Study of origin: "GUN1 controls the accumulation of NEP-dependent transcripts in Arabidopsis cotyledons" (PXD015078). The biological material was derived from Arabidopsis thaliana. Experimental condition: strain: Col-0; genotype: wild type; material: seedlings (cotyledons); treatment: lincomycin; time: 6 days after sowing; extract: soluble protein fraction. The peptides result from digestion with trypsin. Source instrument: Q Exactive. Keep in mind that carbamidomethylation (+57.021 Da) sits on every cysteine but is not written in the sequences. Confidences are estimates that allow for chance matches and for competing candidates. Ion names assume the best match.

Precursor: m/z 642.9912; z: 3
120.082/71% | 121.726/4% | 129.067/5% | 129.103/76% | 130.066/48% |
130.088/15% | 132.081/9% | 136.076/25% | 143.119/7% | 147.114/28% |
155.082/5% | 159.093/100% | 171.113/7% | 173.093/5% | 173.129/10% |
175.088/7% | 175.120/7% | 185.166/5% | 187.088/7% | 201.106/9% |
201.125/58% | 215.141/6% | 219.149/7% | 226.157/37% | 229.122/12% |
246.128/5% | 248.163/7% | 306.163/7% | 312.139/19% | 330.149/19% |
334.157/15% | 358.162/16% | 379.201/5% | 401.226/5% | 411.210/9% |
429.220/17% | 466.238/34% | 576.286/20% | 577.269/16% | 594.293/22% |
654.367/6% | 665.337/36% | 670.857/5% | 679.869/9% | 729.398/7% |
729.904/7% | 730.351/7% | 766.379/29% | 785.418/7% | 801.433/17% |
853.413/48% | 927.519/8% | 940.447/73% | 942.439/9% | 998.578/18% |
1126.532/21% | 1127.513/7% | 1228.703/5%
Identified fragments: 159.093: immonium W, 129.103: y1-H2O, 940.447: y9, 120.082: immonium F, 201.125: internal-TV, 853.413: y8, 226.157: b2, 665.337: y6, 466.238: y4, 766.379: y7, 147.114: y1, 594.293: y5, 1126.532: y10, 576.286: y5-H2O, 330.149: internal-PMT, 312.139: internal-PMT-H2O, 429.220: internal-PMTV, 801.433: b7, 577.269: y5-NH3, 334.157: internal-FW, 130.088: y1-NH3, 173.129: internal-TV-CO, 306.163: internal-FW-CO, 248.163: y2, 654.367: b6, 401.226: b7 2+, 379.201: y3, 173.093: internal-TA, 155.082: internal-TA-H2O
Likeliest peptide: PKPMTVFWSSTAQSMTK
Match probability: 99%
Lower-ranked matches: none in contention
Formula: C86H135N21O25S2
Calculated mass: 1925.9379 Da
Error: +7.2 ppm
Share of listed intensity explained: 74%
Cleavages seen: 12 of 16
Neutral mass: 1925.952 Da